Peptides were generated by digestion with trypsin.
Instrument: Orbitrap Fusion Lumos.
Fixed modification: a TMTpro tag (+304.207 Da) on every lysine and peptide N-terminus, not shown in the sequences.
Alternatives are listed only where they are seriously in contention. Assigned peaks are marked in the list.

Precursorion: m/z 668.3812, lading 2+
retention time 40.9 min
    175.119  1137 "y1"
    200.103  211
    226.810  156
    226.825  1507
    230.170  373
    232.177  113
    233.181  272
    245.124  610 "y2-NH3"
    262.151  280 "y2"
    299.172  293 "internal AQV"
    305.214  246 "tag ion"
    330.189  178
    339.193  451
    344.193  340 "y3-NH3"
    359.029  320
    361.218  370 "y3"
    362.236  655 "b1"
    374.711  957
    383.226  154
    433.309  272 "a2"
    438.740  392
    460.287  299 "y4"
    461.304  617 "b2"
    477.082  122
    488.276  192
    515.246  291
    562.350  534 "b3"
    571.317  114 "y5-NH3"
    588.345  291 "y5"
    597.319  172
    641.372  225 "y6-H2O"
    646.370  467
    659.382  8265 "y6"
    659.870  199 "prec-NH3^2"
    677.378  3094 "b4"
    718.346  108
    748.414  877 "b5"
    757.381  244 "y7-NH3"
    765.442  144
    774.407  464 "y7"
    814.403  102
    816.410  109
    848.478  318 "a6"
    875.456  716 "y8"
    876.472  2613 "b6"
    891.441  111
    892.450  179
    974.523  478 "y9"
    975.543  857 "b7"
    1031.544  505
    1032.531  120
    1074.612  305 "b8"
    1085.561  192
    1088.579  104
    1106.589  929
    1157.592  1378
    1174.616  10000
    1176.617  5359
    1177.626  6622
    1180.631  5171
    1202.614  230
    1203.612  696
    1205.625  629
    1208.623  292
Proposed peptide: GVTDAQVVSR - 99%
Modifications: only the fixed ones; Chemical formula: C50[13C]7H99N15[15N]2O19; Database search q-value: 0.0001; Measured neutral mass: 1334.748 Da